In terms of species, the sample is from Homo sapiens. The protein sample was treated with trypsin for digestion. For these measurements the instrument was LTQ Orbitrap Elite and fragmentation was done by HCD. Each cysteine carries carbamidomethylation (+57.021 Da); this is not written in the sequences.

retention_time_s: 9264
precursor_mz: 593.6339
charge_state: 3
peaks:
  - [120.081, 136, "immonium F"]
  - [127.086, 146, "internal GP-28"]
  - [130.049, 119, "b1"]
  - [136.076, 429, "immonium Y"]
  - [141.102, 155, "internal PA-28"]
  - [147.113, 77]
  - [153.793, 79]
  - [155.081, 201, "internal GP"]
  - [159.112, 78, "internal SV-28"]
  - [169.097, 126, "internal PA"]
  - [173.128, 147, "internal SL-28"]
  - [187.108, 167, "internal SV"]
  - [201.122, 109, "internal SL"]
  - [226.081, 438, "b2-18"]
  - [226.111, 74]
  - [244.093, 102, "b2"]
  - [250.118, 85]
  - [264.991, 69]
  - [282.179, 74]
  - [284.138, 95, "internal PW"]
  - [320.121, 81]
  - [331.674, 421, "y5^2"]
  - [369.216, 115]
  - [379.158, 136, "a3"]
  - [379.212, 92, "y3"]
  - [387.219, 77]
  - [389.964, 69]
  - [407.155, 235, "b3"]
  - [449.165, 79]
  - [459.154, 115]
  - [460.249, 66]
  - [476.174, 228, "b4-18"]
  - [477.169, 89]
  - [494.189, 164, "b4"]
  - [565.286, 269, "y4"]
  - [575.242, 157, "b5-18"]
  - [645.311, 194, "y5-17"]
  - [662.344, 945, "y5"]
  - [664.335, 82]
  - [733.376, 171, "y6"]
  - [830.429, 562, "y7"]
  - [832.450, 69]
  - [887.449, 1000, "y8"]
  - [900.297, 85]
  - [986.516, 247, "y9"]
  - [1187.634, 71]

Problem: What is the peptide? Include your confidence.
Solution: [Acetyl]-SNYSVSLVGPAPWGFR
How sure: very high, 99%
Runners-up: -

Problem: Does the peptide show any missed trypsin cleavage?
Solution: No missed sites.